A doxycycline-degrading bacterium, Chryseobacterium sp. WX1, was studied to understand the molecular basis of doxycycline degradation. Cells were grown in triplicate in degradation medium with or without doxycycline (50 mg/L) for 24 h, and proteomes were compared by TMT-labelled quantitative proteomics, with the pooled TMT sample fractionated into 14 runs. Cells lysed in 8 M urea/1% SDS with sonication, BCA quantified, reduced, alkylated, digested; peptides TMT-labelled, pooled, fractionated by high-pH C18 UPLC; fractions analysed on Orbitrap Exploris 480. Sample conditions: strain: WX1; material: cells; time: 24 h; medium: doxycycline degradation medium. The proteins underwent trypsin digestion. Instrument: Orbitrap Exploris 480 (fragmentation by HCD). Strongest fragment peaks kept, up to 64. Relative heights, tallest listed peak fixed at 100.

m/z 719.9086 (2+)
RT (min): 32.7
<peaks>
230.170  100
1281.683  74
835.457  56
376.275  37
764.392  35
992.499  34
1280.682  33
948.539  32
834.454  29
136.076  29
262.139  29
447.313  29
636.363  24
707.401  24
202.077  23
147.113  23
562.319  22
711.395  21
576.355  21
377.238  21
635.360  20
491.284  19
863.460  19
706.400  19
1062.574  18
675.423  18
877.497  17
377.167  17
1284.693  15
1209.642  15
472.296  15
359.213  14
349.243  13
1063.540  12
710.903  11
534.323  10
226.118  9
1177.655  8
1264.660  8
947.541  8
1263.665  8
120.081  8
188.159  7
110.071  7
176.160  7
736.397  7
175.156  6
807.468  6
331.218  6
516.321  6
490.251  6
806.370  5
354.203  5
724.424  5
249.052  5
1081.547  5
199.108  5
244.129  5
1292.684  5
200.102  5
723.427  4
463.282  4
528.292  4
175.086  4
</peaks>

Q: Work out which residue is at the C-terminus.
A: Lysine (K).

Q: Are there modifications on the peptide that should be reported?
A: Reportable modification: yes; a TMT 6/10/11-plex tag on the N-terminus, oxidation on W4 and a TMT 6/10/11-plex tag on K8.

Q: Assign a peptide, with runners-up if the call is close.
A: [TMT6plex]-FNAW[Oxidation]VEAK[TMT6plex] (confidence 90%)

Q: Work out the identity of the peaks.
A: intact tag = 230.170; y1 = 376.275; b4 = 764.392; b6 = 992.499; y6 = 948.539; y2 = 447.313; b3 = 562.319; p-NH3(2+) = 711.395; y3 = 576.355; b1 = 377.238; b2 = 491.284; b5 = 863.460; y7 = 1062.574; y4 = 675.423; y5 = 877.497; a1 = 349.243; b7 = 1063.540; p-H2O(2+) = 710.903; a3 = 534.323; imm(F) = 120.081; a4 = 736.397; a2 = 463.282

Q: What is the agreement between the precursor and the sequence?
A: Calculated m/z: 719.9084; error: +0.3 ppm.

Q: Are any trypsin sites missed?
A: No.